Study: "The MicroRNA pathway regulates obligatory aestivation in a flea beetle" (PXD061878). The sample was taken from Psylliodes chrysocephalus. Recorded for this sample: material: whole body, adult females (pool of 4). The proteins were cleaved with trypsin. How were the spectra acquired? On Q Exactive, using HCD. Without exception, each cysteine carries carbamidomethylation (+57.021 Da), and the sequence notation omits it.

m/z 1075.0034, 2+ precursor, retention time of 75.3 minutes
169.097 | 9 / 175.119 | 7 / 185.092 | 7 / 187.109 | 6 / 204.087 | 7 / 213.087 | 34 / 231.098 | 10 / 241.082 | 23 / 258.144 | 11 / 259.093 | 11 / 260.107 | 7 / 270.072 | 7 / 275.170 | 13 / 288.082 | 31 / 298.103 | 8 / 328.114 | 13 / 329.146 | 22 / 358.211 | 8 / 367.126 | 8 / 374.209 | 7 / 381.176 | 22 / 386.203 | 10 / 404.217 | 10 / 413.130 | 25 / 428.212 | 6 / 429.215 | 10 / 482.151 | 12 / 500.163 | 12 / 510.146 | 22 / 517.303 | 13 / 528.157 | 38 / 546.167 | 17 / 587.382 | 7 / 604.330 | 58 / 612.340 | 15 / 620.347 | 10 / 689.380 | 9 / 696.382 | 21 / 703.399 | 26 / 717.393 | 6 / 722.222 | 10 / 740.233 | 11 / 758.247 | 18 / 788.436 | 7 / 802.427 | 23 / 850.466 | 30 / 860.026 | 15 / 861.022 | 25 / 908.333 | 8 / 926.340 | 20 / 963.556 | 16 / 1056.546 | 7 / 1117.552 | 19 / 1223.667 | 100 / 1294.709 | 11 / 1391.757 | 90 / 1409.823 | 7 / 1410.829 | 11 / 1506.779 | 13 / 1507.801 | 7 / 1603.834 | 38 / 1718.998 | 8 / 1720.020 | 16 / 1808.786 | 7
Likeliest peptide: Q[+0.9840]EGDDPDPAPYLFVSLEQK (secure, 99%)
Modified residues: deamidation on Q1
Elemental formula: C96H141N21O35
Bond coverage: 13 of 18
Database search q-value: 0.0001
From protein: Myosin heavy chain, muscle (PSYICH_LOCUS1747, A0A9P0CBR1)
Position in protein: 7-25
Organism: Psylliodes chrysocephalus
Measured neutral mass: 2147.992 Da
Order taken from the database: Q1-E2, G3-D5, P10-Y11, Q18-K19
Fragment annotation: 275.170 is y2 +QK | 404.217 is y3 +E | 517.303 is y4 +L | 604.330 is y5 +S | 703.399 is y6 +V | 850.466 is y7 +F | 963.556 is y8 +L | 1223.667 is y10 +PY | 612.340 is y10++ | 1294.709 is y11 +A | 1391.757 is y12 +P | 696.382 is y12++ | 1506.779 is y13 +D | 1603.834 is y14 +P | 802.427 is y14++ | 259.093 is b2 +Q[+0.9840]E | 546.167 is b5 +GDD | 758.247 is b7 +PD | 926.340 is b9 +PA | 258.144 is y2-NH3 | 386.203 is y3-H2O | 241.082 is b2-H2O | 298.103 is b3-H2O | 413.130 is b4-H2O | 528.157 is b5-H2O | 740.233 is b7-H2O | 908.333 is b9-H2O | 231.098 is a2 | 169.097 is PA internal | 185.092 is DP-CO internal | 187.109 is VS internal | 213.087 is DP internal | 288.082 is GDD internal | 328.114 is DDP internal | 374.209 is PYL internal | 381.176 is PDPA internal | 429.215 is PAPY internal | 620.347 is PYLFV internal